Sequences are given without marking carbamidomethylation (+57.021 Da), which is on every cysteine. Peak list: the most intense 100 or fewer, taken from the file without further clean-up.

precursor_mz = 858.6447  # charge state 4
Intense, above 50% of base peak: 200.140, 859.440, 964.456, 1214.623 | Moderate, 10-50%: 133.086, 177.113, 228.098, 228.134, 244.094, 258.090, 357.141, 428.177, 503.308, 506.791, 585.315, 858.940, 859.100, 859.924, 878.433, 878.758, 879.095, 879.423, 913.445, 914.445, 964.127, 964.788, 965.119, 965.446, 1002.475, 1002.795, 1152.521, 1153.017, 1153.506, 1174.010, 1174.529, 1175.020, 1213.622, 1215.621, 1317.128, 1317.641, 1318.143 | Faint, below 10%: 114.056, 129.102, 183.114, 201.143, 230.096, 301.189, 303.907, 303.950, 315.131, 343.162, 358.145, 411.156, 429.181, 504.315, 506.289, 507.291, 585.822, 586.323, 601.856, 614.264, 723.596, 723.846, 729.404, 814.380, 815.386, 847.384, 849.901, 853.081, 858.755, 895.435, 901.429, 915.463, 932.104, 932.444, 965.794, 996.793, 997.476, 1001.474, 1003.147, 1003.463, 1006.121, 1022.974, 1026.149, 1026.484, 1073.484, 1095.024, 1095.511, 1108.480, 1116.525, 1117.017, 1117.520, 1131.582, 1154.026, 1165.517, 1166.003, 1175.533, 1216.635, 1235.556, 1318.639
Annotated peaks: y16 2+ 913.445, y23 2+ 1317.128, y23 3+ 878.433, y25 3+ +PC 964.127, b1 +(ac)-A 114.056, b2 +N 228.098, b3 +E 357.141, b4 +A 428.177, y1-H2O 129.102, b4-NH3 411.156, b3 isotope 358.145, b4 isotope 429.181, y25 3+ isotope 964.456, y25 3+ 2nd isotope 964.788, y25 3+ 3rd isotope 965.119
Likeliest peptide: (ac)-ANEANPCPCDIGHKLEYGGMGHEVQVEHIK, probable, 90%
Monoisotopic mass: 3430.5493 Da
Error: +0.1 ppm
Explained intensity: 21%
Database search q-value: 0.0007
Neutral mass: 3430.550 Da

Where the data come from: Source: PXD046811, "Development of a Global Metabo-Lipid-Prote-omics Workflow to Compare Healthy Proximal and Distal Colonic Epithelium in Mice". The sample was prepared from Mus musculus. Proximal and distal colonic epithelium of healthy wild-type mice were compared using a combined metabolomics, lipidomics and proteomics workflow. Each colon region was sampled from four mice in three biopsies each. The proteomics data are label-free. Sample conditions: genotype: wild type; health: healthy. Protease used: trypsin. Data were collected with HCD fragmentation on Q Exactive HF-X.